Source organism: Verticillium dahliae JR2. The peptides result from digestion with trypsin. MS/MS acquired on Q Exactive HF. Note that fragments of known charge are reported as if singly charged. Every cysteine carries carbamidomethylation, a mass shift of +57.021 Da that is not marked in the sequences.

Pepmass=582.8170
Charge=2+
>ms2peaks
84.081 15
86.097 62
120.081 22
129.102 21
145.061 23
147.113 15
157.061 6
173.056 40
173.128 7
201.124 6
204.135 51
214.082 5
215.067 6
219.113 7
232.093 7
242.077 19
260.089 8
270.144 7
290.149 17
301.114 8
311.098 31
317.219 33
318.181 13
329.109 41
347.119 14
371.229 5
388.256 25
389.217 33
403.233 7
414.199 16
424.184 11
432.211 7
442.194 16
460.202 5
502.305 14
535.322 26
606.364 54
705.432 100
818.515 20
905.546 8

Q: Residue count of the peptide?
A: Number of residues: 12.

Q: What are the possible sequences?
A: N[+0.9840]GSSIVAFAIGK [firm]

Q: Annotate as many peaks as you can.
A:
| m/z | ion |
|---|---|
| 147.11 | y1 |
| 204.14 | y2 |
| 317.22 | y3 |
| 388.26 | y4 |
| 535.32 | y5 |
| 606.36 | y6 |
| 705.43 | y7 |
| 818.52 | y8 |
| 905.55 | y9 |
| 173.06 | b2 |
| 260.09 | b3 |
| 347.12 | b4 |
| 460.20 | b5 |
| 129.10 | y1-H2O |
| 371.23 | y4-NH3 |
| 242.08 | b3-H2O |
| 329.11 | b4-H2O |
| 442.19 | b5-H2O |
| 145.06 | a2 |
| 232.09 | a3 |
| 432.21 | a5 |
| 173.13 | int. SI-CO |
| 201.12 | int. SI |
| 219.11 | int. AF |
| 290.15 | int. AFA |
| 318.18 | int. VAF |
| 389.22 | int. VAFA |
| 403.23 | int. AFAI |
| 84.08 | imm. K-NH3 |
| 86.10 | imm. L/I |
| 120.08 | imm. F |

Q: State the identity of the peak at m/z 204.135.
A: m/z 204.135 is labelled y2, which refers to the last 2 residues (GK), charge 1+.

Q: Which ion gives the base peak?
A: mz=705.432; ion=y7; description=the last 7 residues (VAFAIGK), charge 1+

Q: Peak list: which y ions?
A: y1, y2, y3, y4, y5, y6, y7, y8 and y9.

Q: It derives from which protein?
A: aspartyl aminopeptidase (BJF96_g8900, A0AA44WB38), residues 60 to 71 (shared; other genes: 1).